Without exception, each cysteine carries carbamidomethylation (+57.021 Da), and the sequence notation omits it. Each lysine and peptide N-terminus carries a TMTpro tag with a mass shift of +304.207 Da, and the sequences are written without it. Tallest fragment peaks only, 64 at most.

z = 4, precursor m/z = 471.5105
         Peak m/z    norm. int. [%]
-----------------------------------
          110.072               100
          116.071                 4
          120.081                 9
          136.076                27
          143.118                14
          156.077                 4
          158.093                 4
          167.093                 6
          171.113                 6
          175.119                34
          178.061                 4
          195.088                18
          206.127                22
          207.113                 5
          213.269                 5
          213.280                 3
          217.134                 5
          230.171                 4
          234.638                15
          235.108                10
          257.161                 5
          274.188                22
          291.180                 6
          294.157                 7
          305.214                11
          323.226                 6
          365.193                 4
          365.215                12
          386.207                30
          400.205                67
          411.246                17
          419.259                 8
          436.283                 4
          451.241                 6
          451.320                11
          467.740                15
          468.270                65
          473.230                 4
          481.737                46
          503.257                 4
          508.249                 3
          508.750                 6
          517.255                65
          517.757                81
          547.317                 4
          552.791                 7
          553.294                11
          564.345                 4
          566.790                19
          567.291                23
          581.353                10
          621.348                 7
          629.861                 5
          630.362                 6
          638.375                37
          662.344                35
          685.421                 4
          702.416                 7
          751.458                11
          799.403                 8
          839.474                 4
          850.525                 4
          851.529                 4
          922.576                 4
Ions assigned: y1 +R = 175.119 | y2 +V = 274.188 | y3 +H = 411.246 | y3(2+) = 206.127 | y4 +G = 468.270 | y4(2+) = 234.638 | y5 +L = 581.353 | y5(2+) = 291.180 | y6 +G = 638.375 | y7 +L = 751.458 | y8 +V = 850.525 | b1 +N = 419.259 | b2 +Q = 547.317 | b3 +D = 662.344 | b4 +H = 799.403 | b4(2+) = 400.205 | b5(2+) +Y = 481.737 | b6(2+) +A = 517.255 | b7(2+) +V = 566.790 | y1-NH3 = 158.093 | y2-NH3 = 257.161 | y4-NH3 = 451.241 | y6-NH3 = 621.348 | b6-H2O(2+) = 508.249 | int(AV-CO) = 143.118 | int(GH-CO) = 167.093 | int(AV) = 171.113 | int(GH) = 195.088 | int(YA-CO) = 207.113 | int(YA) = 235.108 | int(GHV) = 294.157 | int(GLGH) = 365.193 | imm H = 110.072 | imm Y = 136.076 | cleaved tag = 305.214 | b6(2+) iso1 = 517.757 | b7(2+) iso1 = 567.291 | y8 iso1 = 851.529
Potential peptides:
1) NQDHYAVLGLGHVR 0.99
Modified residues: only the fixed ones
Theoretical neutral mass: 1882.0134 Da
Precursor mass error: -0.3 ppm
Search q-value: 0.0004
Protein: DnaJ homolog subfamily C member 2 (DNAJC2, Q99543)
Protein positions: 86-99
Observed mass: 1882.013 Da
Residues whose order the peaks leave open: none

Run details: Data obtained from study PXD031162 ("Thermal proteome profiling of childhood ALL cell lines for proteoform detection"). Sample origin: Homo sapiens. Sample conditions: material: cells; health: childhood B cell precursor acute lymphoblastic leukemia; extract: soluble protein after heat treatment; fraction: 55. The protein sample was treated with trypsin for digestion. Which instrument and fragmentation? Q Exactive HF and HCD.